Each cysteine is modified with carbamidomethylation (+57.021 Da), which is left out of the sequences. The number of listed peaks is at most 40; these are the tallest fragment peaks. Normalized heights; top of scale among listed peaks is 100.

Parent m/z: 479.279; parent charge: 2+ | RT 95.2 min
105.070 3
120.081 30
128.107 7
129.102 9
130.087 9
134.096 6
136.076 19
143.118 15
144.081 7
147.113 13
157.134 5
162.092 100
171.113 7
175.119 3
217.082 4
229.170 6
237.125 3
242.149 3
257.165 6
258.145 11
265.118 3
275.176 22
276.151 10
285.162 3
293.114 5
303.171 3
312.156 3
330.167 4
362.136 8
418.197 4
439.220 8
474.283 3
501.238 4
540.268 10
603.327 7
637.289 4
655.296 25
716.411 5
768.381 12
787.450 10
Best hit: GIAIELWR
Chance of being right: 90%
Lower-ranked matches: none
Modifications: none | Molecular formula: C45H72N12O11 | Matched intensity: 13% | Bond coverage: 5 of 7
Assigned peaks: 143.118 (a2), 171.113 (b2), 175.119 (y1), 242.149 (b3), 474.283 (y3), 603.327 (y4), 716.411 (y5), 787.450 (y6)

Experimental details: Derived from Bombyx mori. Sample details: material: whole animal; time: pupa, day 3 post-pupation; stage: pupa. For digestion, trypsin was used. Instrument: Orbitrap Exploris 480, HCD.